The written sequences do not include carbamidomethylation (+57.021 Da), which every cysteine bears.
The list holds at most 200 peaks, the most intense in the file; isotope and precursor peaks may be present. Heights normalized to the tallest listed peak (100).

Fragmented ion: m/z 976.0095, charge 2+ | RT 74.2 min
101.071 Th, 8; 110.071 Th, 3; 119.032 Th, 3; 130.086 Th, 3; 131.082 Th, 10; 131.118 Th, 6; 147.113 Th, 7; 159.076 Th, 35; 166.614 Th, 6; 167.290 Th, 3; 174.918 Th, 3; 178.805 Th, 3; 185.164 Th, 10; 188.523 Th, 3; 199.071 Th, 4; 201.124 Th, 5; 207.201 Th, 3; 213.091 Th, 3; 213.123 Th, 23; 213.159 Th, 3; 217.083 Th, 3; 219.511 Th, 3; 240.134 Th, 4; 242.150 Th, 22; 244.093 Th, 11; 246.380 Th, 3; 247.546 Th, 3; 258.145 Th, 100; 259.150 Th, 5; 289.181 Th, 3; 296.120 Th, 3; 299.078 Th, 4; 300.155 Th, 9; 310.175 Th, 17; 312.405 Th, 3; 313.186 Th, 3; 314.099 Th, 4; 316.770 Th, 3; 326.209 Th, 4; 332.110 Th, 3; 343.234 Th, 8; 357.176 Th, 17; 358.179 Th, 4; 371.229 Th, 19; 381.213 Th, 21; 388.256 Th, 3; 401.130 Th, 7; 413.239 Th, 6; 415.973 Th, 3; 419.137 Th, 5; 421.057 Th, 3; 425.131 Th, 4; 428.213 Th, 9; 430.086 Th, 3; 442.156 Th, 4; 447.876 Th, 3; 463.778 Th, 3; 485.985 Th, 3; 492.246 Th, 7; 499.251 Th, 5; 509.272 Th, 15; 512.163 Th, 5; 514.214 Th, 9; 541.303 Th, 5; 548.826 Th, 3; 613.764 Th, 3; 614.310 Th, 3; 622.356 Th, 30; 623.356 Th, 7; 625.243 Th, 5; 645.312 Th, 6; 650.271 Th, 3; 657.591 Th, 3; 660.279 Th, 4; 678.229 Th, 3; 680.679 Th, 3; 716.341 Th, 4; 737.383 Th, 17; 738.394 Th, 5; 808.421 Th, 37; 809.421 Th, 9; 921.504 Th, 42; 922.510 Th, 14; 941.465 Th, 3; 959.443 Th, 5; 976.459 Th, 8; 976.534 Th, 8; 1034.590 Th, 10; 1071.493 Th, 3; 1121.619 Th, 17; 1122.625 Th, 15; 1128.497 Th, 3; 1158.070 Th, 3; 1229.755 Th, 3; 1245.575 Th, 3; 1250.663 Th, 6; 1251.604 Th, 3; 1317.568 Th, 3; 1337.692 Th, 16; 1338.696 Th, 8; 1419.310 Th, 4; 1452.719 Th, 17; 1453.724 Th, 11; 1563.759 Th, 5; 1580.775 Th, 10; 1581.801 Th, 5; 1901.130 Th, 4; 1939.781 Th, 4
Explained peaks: 147.113: y1 +K, 310.175: y2 +Y, 381.213: y3 +A, 509.272: y4 +Q, 622.356: y5 +L, 737.383: y6 +D, 808.421: y7 +A, 921.504: y8 +L, 1034.590: y9 +I, 1121.619: y10 +S, 1250.663: y11 +E, 1337.692: y12 +S, 1452.719: y13 +D, 1580.775: y14 +Q, 159.076: b2 +SA, 258.145: b3 +V, 371.229: b4 +L, 614.310: b6 +QD, 130.086: y1-NH3, 492.246: y4-NH3, 1563.759: y14-NH3, 240.134: b3-H2O, 131.082: a2, 343.234: a4, 185.164: int(VL-CO), 199.071: int(SE-H2O), 201.124: int(SI), 213.159: int(VL), 217.083: int(SE), 242.150: int(LQ), 244.093: int(QD), 300.155: int(LAD), 313.186: int(LQA), 314.099: int(DSE-H2O), 332.110: int(DSE), 357.176: int(LQD), 413.239: int(ILAD), 419.137: int(DSES), 428.213: int(ADLQ), 101.071: immonium Q, 259.150: b3 isotope, 358.179: int(LQD) isotope, 623.356: y5 isotope, 809.421: y7 isotope, 922.510: y8 isotope, 1122.625: y10 isotope, 1338.696: y12 isotope, 1453.724: y13 isotope
Shortlist:
#1 SAVLQDSESILADLQAYK	0.99
Calculated mass: 1949.9946 Da
Share of listed intensity explained: 72%
Cleavages seen: 16 of 17
Residues whose order the peaks leave open: S1-A2

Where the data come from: Sampled organism(s): Homo sapiens. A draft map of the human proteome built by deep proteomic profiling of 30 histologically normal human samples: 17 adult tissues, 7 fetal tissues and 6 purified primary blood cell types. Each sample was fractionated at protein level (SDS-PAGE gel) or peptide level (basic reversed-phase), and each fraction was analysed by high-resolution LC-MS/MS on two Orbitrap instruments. Recorded for this sample: clinical group: histologically normal; time: adult; material: lung; extract: basic reversed-phase peptide fractionation; method: basic reversed-phase fractionation, LTQ Orbitrap Velos; fraction: 23. Dissociation method: HCD.